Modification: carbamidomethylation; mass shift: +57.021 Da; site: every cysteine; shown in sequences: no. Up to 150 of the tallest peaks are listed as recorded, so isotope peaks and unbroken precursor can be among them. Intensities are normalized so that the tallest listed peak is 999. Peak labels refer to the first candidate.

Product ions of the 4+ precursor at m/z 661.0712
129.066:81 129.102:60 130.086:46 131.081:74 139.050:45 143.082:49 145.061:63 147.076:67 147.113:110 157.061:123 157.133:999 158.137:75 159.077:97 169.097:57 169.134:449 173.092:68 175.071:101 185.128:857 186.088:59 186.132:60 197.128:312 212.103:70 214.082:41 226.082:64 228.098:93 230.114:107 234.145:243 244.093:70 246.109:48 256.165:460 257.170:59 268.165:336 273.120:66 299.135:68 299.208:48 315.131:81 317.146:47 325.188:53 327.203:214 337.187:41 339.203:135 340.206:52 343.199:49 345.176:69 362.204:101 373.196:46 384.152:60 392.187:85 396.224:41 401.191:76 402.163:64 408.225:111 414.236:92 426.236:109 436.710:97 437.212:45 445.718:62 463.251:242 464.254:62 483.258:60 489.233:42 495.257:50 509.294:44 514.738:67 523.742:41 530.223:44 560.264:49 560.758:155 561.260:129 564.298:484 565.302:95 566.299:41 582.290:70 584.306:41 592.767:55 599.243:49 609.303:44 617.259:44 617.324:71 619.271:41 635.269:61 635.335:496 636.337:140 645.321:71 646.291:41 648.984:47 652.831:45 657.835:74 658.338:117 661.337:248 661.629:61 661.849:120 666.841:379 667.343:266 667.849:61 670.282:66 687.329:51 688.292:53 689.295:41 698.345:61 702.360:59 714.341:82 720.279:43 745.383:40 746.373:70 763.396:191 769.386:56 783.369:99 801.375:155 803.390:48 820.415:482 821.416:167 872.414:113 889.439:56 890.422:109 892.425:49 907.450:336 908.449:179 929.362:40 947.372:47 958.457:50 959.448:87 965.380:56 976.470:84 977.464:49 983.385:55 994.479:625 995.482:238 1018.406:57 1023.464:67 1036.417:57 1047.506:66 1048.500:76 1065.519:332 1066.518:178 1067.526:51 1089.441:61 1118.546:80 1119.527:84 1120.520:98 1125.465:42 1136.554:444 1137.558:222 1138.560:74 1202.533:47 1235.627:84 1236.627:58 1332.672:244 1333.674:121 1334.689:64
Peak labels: 129.10 [y1-18], 130.09 [y1-17], 131.08 [AS-28 internal], 143.08 [AA internal], 145.06 [SG internal], 147.08 [SS-28 internal], 147.11 [y1], 157.06 [SS-18 internal], 157.13 [a2], 158.14 [a2 iso1], 159.08 [AS internal], 169.10 [AP internal], 169.13 [PV-28 internal], 173.09 [y3-17(2+)], 175.07 [SS internal], 185.13 [b2], 186.09 [GQ internal], 186.13 [b2 iso1], 197.13 [PV internal], 212.10 [TQ-18 internal], 228.10 [ASS-18 internal], 230.11 [TQ internal], 234.15 [y2], 246.11 [ASS internal], 256.17 [b3], 257.17 [b3 iso1], 268.17 [APV internal], 273.12 [SGQ internal], 299.14 [TQS-18 internal], 299.21 [a4], 317.15 [TQS internal], 327.20 [b4], 339.20 [APVA internal], 340.21 [APVA internal iso1], 343.20 [LAAS internal], 345.18 [y3-17], 362.20 [y3], 373.20 [y7-18(2+)], 396.22 [b5-18], 414.24 [b5], 426.24 [PVAAS internal], 445.72 [y9-17(2+)], 463.25 [y4], 464.25 [y4 iso1], 483.26 [b6-18], 489.23 [y10-17(2+)], 560.26 [y12-17(2+)], 564.30 [y5], 565.30 [y5 iso1], 609.30 [y13-18(2+)], 617.32 [y6-18], 635.34 [y6], 636.34 [y6 iso1], 645.32 [b8], 657.84 [y14-18(2+)], 658.34 [y14-18(2+) iso1], 666.84 [y14(2+)], 667.34 [y14(2+) iso1], 667.85 [y14(2+) iso2], 702.36 [y15(2+)], 714.34 [b9-18], 745.38 [y7-18], 746.37 [y7-17], 763.40 [y7], 801.38 [b10-18], 803.39 [y8-17], 820.42 [y8], 821.42 [y8 iso1], 872.41 [b11-18], 889.44 [y9-18], 890.42 [b11], 907.45 [y9], 908.45 [y9 iso1], 959.45 [b12-18], 976.47 [y10-18], 994.48 [y10], 995.48 [y10 iso1], 1047.51 [y11-18], 1048.50 [y11-17], 1065.52 [y11], 1066.52 [y11 iso1], 1067.53 [y11 iso2], 1118.55 [y12-18], 1119.53 [y12-17], 1136.55 [y12], 1137.56 [y12 iso1], 1138.56 [y12 iso2], 1235.63 [y13], 1236.63 [y13 iso1], 1332.67 [y14], 1333.67 [y14 iso1], 1334.69 [y14 iso2]
Assignment: ALAASSGSSSASSSSAPVAASSGQATTQSK (prob. 99%)
Calculated mass: 2640.2475 Da
Error: +3.1 ppm
Intensity explained: 79%
Cleavages seen: 21 of 29

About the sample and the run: Proteolysis was carried out with trypsin. Tandem mass spectra were obtained on Orbitrap Exploris 480 by means of HCD fragmentation.